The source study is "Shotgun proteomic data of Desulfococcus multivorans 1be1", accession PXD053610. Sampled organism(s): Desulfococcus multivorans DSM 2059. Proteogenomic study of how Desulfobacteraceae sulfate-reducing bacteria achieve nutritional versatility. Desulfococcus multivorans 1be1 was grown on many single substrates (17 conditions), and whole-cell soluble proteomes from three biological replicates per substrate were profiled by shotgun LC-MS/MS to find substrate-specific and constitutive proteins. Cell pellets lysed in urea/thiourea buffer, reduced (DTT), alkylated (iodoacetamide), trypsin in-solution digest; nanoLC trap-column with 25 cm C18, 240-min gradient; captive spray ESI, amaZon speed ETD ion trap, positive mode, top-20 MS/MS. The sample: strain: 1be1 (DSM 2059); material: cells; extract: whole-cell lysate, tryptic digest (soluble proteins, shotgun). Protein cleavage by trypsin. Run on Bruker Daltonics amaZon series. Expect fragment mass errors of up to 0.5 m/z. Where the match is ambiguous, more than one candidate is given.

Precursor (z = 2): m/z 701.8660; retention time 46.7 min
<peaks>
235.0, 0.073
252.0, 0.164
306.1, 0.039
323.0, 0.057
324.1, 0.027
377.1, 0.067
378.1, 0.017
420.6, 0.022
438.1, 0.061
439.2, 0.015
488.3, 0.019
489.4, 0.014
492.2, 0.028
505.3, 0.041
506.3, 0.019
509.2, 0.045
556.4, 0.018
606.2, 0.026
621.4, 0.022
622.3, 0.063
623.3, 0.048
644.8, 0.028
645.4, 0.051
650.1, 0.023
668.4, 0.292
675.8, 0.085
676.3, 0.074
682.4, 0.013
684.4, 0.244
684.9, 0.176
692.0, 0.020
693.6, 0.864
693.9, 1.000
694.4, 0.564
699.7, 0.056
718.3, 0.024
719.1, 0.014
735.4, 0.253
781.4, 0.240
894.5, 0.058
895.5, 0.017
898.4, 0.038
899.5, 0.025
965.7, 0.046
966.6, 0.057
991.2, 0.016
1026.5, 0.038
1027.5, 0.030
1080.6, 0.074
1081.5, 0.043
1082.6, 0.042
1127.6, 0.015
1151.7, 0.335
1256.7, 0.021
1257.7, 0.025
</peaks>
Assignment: NHADALIYQTEK
Conf.: 99%
Other candidates: none
Modifications: none
Monoisotopic mass: 1401.6888 Da
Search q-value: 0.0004
From protein: Chaperone protein DnaK (dnaK, S7VBF7)
Position in protein: 532-543
Taxon: Desulfococcus multivorans
Observed mass: 1401.717 Da
Stretches of unproven order: none
Fragment assignments:
  235.0 b2-NH3
  252.0 b2
  306.1 b3-NH3
  323.0 b3
  377.1 y3
  378.1 y3 iso1
  438.1 b4
  439.2 b4 iso1
  492.2 b5-NH3
  505.3 y4
  506.3 y4 iso1
  509.2 b5
  622.3 b6
  644.8 y11²⁺
  668.4 y5
  718.3 b7-NH3
  719.1 b7-NH3 iso1
  735.4 b7
  781.4 y6
  894.5 y7
  895.5 y7 iso1
  898.4 b8
  899.5 b8 iso1
  965.7 y8
  1026.5 b9
  1027.5 b9 iso1
  1080.6 y9
  1081.5 y9 iso1
  1127.6 b10
  1151.7 y10
  1256.7 b11